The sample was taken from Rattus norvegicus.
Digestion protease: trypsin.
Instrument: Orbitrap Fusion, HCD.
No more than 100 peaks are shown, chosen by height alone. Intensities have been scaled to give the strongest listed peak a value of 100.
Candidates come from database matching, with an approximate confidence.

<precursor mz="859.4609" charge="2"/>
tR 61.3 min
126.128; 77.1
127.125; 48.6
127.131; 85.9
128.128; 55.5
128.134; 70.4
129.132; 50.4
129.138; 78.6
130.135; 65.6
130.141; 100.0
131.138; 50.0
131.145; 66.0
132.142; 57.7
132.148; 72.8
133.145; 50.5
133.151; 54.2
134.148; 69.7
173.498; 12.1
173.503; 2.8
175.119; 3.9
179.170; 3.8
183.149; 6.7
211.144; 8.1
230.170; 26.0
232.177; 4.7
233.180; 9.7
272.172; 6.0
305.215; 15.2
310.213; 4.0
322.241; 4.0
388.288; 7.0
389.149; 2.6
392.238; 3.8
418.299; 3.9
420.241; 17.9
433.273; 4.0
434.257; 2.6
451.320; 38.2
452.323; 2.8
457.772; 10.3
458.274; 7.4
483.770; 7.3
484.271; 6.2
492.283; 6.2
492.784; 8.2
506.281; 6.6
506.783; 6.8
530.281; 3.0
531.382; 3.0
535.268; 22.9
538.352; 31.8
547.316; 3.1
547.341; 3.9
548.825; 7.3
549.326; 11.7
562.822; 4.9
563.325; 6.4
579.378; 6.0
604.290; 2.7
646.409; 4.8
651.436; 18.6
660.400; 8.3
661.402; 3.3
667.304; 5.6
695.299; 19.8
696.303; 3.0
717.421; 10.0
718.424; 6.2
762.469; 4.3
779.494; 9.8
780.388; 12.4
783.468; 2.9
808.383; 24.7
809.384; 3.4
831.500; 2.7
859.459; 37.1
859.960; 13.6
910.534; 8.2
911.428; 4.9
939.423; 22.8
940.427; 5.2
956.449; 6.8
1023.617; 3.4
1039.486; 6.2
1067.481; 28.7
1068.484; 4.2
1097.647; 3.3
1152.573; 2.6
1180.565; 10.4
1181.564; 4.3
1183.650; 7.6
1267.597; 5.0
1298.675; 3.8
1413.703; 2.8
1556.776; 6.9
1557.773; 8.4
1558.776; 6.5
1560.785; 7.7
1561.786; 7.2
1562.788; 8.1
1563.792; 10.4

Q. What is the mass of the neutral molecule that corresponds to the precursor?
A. The expression (m/z − 1.00728) × 2 evaluates to 1716.907 Da.

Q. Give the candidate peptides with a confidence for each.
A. [TMTpro]-DDC[Carbamidomethyl]LMQLSK[TMTpro] (prob. 99%)

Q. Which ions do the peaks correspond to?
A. 126.128 [tag reporter], 127.125 [tag reporter], 127.131 [tag reporter], 128.128 [tag reporter], 128.134 [tag reporter], 129.132 [tag reporter], 129.138 [tag reporter], 130.135 [tag reporter], 130.141 [tag reporter], 131.138 [tag reporter], 131.145 [tag reporter], 132.142 [tag reporter], 132.148 [tag reporter], 133.145 [tag reporter], 133.151 [tag reporter], 134.148 [tag reporter], 305.215 [intact tag], 389.149 [internal DC[Carbamidomethyl]L], 420.241 [b1], 451.320 [y1], 452.323 [y1 isotope], 535.268 [b2], 538.352 [y2], 651.436 [y3], 667.304 [a3], 695.299 [b3], 696.303 [b3 isotope], 762.469 [y4-NH3], 779.494 [y4], 780.388 [a4], 808.383 [b4], 809.384 [b4 isotope], 859.459 [p++], 859.960 [p++ isotope], 910.534 [y5], 911.428 [a5], 939.423 [b5], 940.427 [b5 isotope], 1023.617 [y6], 1039.486 [a6], 1067.481 [b6], 1068.484 [b6 isotope], 1152.573 [a7], 1180.565 [b7], 1181.564 [b7 isotope], 1183.650 [y7], 1267.597 [b8], 1298.675 [y8]

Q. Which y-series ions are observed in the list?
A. y1, y2, y3, y4, y5, y6, y7 and y8.

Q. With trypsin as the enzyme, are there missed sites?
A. No site was missed.